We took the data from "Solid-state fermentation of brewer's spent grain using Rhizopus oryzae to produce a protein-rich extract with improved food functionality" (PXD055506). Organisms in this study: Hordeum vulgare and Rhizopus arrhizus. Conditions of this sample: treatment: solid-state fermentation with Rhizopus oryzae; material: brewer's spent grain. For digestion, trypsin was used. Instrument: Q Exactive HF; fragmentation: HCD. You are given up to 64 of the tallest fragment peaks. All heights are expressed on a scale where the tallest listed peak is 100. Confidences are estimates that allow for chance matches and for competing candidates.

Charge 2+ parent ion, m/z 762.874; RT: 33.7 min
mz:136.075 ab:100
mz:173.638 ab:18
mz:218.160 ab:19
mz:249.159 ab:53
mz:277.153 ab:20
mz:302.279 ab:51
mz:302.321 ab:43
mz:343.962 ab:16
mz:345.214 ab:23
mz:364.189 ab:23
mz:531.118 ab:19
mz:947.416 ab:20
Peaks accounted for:
136.075 → immonium Y
249.159 → a2
277.153 → b2
345.214 → y3
364.189 → b3
947.416 → y9
Match: LYSLTLDDDGSPTK
Assignment confidence: 90%
Modifications: none; Calculated monoisotopic mass: 1523.7355 Da; Cleavages seen: 4 of 13; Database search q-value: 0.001